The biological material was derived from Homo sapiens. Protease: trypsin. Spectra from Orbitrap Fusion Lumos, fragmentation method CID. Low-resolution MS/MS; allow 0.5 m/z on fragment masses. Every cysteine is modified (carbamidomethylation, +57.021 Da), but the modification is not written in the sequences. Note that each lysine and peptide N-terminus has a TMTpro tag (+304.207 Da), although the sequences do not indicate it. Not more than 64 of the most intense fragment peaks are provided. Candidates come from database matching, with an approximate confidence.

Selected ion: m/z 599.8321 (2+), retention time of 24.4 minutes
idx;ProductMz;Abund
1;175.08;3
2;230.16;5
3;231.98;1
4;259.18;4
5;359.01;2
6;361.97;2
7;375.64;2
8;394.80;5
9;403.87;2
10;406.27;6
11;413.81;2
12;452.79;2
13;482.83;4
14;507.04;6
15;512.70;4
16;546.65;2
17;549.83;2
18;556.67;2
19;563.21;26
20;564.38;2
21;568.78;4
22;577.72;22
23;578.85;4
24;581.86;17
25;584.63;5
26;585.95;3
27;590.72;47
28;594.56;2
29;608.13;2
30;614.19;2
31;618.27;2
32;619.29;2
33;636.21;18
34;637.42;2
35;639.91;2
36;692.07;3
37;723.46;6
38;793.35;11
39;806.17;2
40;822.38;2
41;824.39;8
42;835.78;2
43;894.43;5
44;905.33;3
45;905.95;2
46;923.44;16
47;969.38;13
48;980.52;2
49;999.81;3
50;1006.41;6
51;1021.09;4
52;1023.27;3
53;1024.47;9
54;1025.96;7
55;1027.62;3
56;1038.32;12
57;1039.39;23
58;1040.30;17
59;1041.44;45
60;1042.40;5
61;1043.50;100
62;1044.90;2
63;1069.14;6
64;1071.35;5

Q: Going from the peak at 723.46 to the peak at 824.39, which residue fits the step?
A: Spacing 100.93 -> threonine (T), residue mass 101.05.

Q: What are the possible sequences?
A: TTESTVTR
ID confidence: very high, 99%

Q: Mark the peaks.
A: 175.08 (y1); 563.21 (y5); 793.35 (y7); 406.27 (b1); 636.21 (b3); 723.46 (b4); 824.39 (b5); 923.44 (b6); 1024.47 (b7); 259.18 (y2-NH3); 905.33 (b6-H2O); 1006.41 (b7-H2O); 590.72 (precursor-H2O^2); 564.38 (y5 M+1)